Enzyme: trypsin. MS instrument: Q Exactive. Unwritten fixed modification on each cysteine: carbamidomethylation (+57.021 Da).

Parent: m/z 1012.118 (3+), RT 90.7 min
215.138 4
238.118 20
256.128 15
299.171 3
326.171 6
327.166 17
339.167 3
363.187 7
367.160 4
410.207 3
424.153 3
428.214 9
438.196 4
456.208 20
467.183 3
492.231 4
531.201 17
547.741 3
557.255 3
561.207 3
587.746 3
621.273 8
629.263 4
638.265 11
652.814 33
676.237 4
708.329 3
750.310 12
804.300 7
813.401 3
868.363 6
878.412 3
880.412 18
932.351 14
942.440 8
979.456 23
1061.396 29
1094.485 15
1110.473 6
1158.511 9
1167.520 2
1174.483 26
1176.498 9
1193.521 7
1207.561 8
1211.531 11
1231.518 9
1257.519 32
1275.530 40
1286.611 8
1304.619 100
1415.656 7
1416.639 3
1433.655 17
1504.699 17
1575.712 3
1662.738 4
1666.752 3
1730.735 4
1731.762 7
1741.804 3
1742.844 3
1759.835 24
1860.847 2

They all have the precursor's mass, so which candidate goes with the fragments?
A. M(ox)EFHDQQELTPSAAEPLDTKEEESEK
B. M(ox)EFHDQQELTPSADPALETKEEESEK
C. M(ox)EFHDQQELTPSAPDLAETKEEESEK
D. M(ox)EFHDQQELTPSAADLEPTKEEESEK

A = M(ox)EFHDQQELTPSAAEPLDTKEEESEK. Matched b and y ions per candidate: 30 for A, 24 for B, 24 for C and 25 for D.

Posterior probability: 99%
Fragment assignments: 215.138 [internal-LT], 238.118 [internal-PSA-18], 256.128 [internal-PSA], 326.171 [internal-PLD], 327.166 [internal-PSAA], 363.187 [y3], 424.153 [b3], 456.208 [internal-PSAAE], 492.231 [y4], 531.201 [b8^2], 547.741 [y9^2], 561.207 [b4], 587.746 [b9^2], 621.273 [y5], 629.263 [b10-18^2], 638.265 [b10^2], 652.814 [y11^2], 676.237 [b5], 708.329 [y12-18^2], 750.310 [y6], 804.300 [b6], 868.363 [b7-64], 878.412 [y7], 880.412 [y16^2], 932.351 [b7], 979.456 [y8], 1061.396 [b8], 1094.485 [y9], 1174.483 [b9], 1207.561 [y10], 1211.531 [b10-64], 1257.519 [b10-18], 1275.530 [b10], 1286.611 [y11-18], 1304.619 [y11], 1415.656 [y12-18], 1416.639 [y12-17], 1433.655 [y12], 1504.699 [y13], 1575.712 [y14], 1662.738 [y15], 1730.735 [b15], 1741.804 [y16-18], 1759.835 [y16], 1860.847 [y17]